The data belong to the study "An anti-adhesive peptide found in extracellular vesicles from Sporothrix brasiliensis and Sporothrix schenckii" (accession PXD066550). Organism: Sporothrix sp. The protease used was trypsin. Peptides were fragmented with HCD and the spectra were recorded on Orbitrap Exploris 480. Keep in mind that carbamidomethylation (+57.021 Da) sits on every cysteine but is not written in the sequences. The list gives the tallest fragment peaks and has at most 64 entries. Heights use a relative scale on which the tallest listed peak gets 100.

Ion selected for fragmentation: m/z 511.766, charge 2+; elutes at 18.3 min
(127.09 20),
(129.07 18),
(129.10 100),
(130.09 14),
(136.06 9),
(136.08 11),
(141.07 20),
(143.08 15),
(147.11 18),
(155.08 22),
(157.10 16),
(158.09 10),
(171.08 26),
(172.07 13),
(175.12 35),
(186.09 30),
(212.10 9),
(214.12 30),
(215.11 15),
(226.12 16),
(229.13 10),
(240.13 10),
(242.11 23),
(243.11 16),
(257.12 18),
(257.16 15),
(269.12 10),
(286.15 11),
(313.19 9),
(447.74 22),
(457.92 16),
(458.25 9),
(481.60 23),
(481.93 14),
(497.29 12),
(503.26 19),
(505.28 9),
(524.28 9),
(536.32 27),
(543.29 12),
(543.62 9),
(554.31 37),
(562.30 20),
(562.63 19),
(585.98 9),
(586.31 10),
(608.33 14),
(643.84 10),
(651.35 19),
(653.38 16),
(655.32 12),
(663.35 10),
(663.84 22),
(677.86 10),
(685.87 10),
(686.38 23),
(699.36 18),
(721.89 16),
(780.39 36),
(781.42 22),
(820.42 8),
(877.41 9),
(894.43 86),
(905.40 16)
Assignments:
136.08 → imm(Y)
158.09 → y1-NH3
175.12 → y1
226.12 → b2-NH3
257.16 → y2-NH3
503.26 → prec-NH3^2
536.32 → y4
651.35 → y5
780.39 → y6
877.41 → y7-NH3
894.43 → y7
Best hit: KNEDYVVR (firm)
Modified residues: none
Theoretical neutral mass: 1021.5193 Da
Matched intensity: 24%
Bond coverage: 5 of 7
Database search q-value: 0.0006
Precursor neutral mass: 1021.517 Da
Stretches of unproven order: Y5-V7